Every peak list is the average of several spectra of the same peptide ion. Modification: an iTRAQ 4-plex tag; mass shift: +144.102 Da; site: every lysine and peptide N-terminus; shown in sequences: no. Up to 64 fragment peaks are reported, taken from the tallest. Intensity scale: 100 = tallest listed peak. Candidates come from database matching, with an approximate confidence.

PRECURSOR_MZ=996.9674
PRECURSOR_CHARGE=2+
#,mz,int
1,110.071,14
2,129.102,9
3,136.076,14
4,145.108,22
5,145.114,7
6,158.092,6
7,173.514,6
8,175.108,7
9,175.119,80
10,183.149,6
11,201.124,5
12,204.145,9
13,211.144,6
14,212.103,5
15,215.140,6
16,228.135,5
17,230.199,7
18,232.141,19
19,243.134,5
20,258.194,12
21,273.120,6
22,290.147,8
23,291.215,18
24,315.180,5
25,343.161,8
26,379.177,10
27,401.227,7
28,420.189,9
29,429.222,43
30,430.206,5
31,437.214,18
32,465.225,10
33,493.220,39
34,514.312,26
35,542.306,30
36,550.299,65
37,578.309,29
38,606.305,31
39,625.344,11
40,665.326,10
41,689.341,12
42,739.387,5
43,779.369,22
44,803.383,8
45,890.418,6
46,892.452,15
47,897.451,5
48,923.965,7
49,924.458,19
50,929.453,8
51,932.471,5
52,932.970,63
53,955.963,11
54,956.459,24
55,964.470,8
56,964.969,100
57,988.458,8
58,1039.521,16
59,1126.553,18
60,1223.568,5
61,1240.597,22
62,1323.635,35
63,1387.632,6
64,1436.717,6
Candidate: SM[Oxidation]NIM[Oxidation]NSFINDIFDR, 99%
Modified residues: oxidation on M2 and oxidation on M5
Formula: C82[13C]3H133N22[15N]O28S2
Share of listed intensity explained: 69%
Interpreted peaks: 145.108 (whole tag), 158.092 (y1-NH3), 175.119 (y1), 204.145 (a1), 228.135 (int(NI)), 232.141 (b1), 273.120 (y2-NH3), 290.147 (y2), 315.180 (b2-CH4SO), 343.161 (int(IND)), 379.177 (b2), 420.189 (y3-NH3), 429.222 (b3-CH4SO), 437.214 (y3), 465.225 (a3), 493.220 (b3), 542.306 (b4-CH4SO), 550.299 (y4), 578.309 (a4), 606.305 (b4), 665.326 (y5), 689.341 (b5-CH4SO), 779.369 (y6), 803.383 (b6-CH4SO), 890.418 (b7-CH4SO), 892.452 (y7), 964.969 (parent-CH4SO++), 988.458 (parent-NH3++), 1039.521 (y8), 1126.553 (y9), 1223.568 (y10-NH3), 1240.597 (y10), 1323.635 (y11-CH4SO), 1387.632 (y11), 1436.717 (y12-CH4SO)

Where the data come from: Organism(s): Plasmodium falciparum. For these spectra the fragmentation method was HCD.